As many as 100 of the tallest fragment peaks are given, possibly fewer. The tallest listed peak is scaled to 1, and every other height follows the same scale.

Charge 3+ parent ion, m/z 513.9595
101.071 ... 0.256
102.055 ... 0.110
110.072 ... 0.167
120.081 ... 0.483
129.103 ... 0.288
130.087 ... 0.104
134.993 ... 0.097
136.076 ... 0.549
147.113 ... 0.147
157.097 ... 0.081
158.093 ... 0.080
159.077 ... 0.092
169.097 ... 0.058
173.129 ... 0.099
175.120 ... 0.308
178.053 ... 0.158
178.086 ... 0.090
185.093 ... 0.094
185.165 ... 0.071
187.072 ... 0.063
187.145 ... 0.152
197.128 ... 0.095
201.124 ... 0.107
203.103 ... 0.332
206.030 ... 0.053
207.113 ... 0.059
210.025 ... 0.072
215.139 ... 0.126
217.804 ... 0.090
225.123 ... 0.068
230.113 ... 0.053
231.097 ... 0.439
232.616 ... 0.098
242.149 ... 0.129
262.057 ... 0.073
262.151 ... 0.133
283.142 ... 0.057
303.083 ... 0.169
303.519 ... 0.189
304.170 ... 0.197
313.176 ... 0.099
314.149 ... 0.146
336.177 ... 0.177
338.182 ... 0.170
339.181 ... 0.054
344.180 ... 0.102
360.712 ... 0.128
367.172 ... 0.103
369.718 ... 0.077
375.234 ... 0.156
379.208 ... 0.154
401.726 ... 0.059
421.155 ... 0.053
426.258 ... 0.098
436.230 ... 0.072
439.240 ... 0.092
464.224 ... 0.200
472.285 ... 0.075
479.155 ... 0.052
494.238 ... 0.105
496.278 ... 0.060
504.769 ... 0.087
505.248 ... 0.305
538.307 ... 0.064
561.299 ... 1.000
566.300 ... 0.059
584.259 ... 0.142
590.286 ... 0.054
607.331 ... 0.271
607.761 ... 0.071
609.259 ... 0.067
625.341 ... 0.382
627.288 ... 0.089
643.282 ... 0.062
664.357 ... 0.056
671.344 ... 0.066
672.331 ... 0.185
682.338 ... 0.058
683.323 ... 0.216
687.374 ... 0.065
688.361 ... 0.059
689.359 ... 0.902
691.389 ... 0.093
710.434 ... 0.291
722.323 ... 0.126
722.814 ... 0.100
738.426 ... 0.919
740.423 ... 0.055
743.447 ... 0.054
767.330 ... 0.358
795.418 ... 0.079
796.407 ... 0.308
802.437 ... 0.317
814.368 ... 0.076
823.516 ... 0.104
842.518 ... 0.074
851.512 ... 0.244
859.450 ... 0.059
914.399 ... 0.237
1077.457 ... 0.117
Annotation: y1 +R = 175.120 | y2 +S = 262.151 | y3 +L = 375.234 | y5 +GE = 561.299 | y6 +Q = 689.359 | y7 +I = 802.437 | y7(2+) = 401.726 | b4 = 439.240 | b5 +V = 538.307 | b6 +S = 625.341 | b6(2+) = 313.176 | b7 +L = 738.426 | b7(2+) = 369.718 | b8 +I = 851.512 | b8(2+) = 426.258 | y1-NH3 = 158.093 | y6-H2O = 671.344 | y6-NH3 = 672.331 | y6-H2O(2+) = 336.177 | b6-H2O = 607.331 | b6-H2O(2+) = 304.170 | b7-H2O(2+) = 360.712 | a7 = 710.434 | a8 = 823.516 | PGQ internal = 283.142 | immonium Q = 101.071 | immonium E = 102.055
Best hit: RPGQVSLIQGELSR
Certainty: very high, 99%
Mods: none | Elemental formula: C65H114N22O21 | Theoretical neutral mass: 1538.8529 Da | Precursor mass error: +2.5 ppm | Cleavages seen: 9 of 13 | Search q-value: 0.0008 | Neutral mass: 1538.857 Da | Residues the ladder does not order: R1-Q4, G10-E11

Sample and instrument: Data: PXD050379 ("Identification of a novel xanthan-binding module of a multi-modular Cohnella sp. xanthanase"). The specimen is from Cohnella sp. Recorded for this sample: strain: 56 VKM B-36720; genome: JAZDQE000000000; material: culture supernatant (secretome); extract: in-gel tryptic digest. enzyme=trypsin. Run on Q Exactive HF, fragmented with HCD.